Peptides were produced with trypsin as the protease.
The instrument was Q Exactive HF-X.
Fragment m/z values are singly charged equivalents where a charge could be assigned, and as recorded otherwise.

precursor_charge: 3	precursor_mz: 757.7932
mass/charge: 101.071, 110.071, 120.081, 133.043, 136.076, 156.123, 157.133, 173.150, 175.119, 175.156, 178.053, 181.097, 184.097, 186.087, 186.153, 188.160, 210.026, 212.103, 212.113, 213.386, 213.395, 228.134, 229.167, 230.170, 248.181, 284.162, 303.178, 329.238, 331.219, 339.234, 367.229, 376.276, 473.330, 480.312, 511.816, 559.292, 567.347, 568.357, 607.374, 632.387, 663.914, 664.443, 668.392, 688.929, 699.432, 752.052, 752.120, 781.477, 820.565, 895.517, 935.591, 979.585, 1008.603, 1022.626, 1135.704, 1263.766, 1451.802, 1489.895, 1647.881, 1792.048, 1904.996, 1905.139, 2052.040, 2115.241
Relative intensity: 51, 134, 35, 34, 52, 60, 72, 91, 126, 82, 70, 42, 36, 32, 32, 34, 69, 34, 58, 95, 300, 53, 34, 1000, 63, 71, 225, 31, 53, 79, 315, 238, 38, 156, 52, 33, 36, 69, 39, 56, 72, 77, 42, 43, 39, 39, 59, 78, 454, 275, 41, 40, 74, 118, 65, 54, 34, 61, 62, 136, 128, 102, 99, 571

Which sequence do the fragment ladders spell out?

The precursor, m/z 757.7932 with charge state 3+, has neutral mass 2270.358 Da.

y series, read from the C-terminus, beginning at water plus a proton (19.018):
y1 376.276: +357.258 = K(+229.16)
y3 820.565: +444.289 = perhaps K(+229.16) + S (order unknown)
y4 935.591: +115.026 = D
y5 1022.626: +87.035 = S
y6 1135.704: +113.078 = L/I
y7 1263.766: +128.062 = Q
y? 1792.048: +528.282 = an unread stretch
y? 1905.139: +113.091 = L/I
From the last y ion up to MH+: 366.23 = H with the terminal +229.16

From a start of one proton (1.007), the b ions read from the N-terminal end:
b1 367.229: +366.222 = H with the terminal +229.16
b2 480.312: +113.083 = L/I
b3 567.347: +87.035 = S
b4 668.392: +101.045 = T
b5 781.477: +113.085 = L/I
b6 895.517: +114.040 = N
b7 1008.603: +113.086 = L/I
b? 1451.802: +443.199 = an unread stretch
Delta mass, final b ion to full peptide (MH+ minus water): 801.55 = an unread stretch

Together the steps give [TMT6plex]-HLSTLNLQLSD(444.289 Da)K[TMT6plex], with each open stretch written as its mass. Each L may be isoleucine.

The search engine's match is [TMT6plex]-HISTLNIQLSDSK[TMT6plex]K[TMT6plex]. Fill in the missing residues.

444.289: SK[TMT6plex], 444.290 by calculation
Peptide mass: 2270.357 Da (calculated).

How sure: firm
Fragment ions:
m/z 376.276: y1 +K[TMT6plex]
m/z 820.565: y3 +SK[TMT6plex]
m/z 935.591: y4 +D
m/z 1022.626: y5 +S
m/z 511.816: y5^2
m/z 1135.704: y6 +L
m/z 568.357: y6^2
m/z 1263.766: y7 +Q
m/z 632.387: y7^2
m/z 688.929: y8^2 +I
m/z 1792.048: y12
m/z 1905.139: y13 +I
m/z 367.229: b1 +[TMT6plex]-H
m/z 480.312: b2 +I
m/z 567.347: b3 +S
m/z 668.392: b4 +T
m/z 781.477: b5 +L
m/z 895.517: b6 +N
m/z 1008.603: b7 +I
m/z 1451.802: b11
m/z 339.234: a1
m/z 752.120: p-NH3^3
m/z 101.071: immonium Q
m/z 110.071: immonium H
m/z 230.170: intact tag